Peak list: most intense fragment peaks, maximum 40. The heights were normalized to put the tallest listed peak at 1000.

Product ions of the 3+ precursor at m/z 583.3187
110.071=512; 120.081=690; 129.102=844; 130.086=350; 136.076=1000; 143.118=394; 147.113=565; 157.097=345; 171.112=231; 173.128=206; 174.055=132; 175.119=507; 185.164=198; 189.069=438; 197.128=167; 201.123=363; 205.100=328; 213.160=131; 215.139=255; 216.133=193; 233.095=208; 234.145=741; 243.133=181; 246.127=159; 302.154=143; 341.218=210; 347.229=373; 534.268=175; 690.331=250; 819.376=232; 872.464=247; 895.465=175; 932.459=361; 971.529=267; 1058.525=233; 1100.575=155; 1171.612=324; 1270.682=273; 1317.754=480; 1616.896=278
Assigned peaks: 136.076 Y immonium, 129.102 y1-H2O, 234.145 y2, 147.113 y1, 1317.754 y11, 189.069 b2, 347.229 y3, 130.086 y1-NH3, 1616.896 y14, 215.139 y4-NH3^2+, 216.133 y2-H2O, 302.154 b3
Ranking:
1) MGIEPNRLDYLVLSK: toss-up
2) MGLEPNRLDYLVLSK: toss-up
The sequence fits with Ile and with Leu.
Neutral mass: 1746.934 Da

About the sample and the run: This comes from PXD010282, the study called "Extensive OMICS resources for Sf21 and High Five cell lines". Organisms in this study: Spodoptera frugiperda and Trichoplusia ni. Proteins were digested with trypsin. Note that fragments of known charge are reported as if singly charged.